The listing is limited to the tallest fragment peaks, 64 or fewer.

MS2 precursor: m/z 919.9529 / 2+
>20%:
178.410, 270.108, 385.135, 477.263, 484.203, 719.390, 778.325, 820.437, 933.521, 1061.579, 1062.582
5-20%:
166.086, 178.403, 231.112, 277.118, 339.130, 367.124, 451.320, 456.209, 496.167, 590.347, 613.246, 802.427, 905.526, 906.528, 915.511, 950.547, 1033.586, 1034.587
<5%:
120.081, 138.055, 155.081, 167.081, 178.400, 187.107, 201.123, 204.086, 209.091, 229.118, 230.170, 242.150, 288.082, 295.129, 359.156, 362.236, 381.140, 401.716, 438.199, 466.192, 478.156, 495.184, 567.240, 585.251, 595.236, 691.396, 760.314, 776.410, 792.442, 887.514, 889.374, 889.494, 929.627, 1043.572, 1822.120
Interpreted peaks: 166.09 is y1, 295.13 is y2, 778.33 is y7, 362.24 is b1, 477.26 is b2, 590.35 is b3, 719.39 is b4, 820.44 is b5, 933.52 is b6, 1061.58 is b7, 277.12 is y2-H2O, 760.31 is y7-H2O, 802.43 is b5-H2O, 915.51 is b6-H2O, 1043.57 is b7-H2O, 691.40 is a4, 792.44 is a5, 905.53 is a6, 1033.59 is a7, 270.11 is internal-PGD, 288.08 is internal-GDD, 385.14 is internal-PGDD, 484.20 is internal-PGDDV, 613.25 is internal-PGDDVE, 120.08 is imm F, 1034.59 is a7 isotope, 1062.58 is b7 isotope
Peptide: (tmtpro)-GDLETLQPGDDVEF (prob. 99%)
Modifications: a TMTpro tag on the N-terminus
Precursor error: +0.3 ppm
Matched intensity: 65%
Backbone bonds with an ion: 9 of 13
Protein: Cold shock domain-containing protein E1 (CSDE1, O75534)
Location: 218-231
Taxon: Homo sapiens
Observed mass: 1837.891 Da
Cleavage: one end was not made by the enzyme
Residues the ladder does not order: P8-V12

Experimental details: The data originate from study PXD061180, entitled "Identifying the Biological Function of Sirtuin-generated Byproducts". The biological material was derived from Homo sapiens. Sample conditions: strain: HCT116; material: cell lysate; extract: soluble fraction after 48-58 °C heat gradient; multiplexed treatments: water control, O-acetyl-ADP-ribose, ADP-ribose, nicotinamide, NAD, AMP (1 mM each). Protease: trypsin. The spectra come from Orbitrap Fusion Lumos, and fragmentation was by HCD.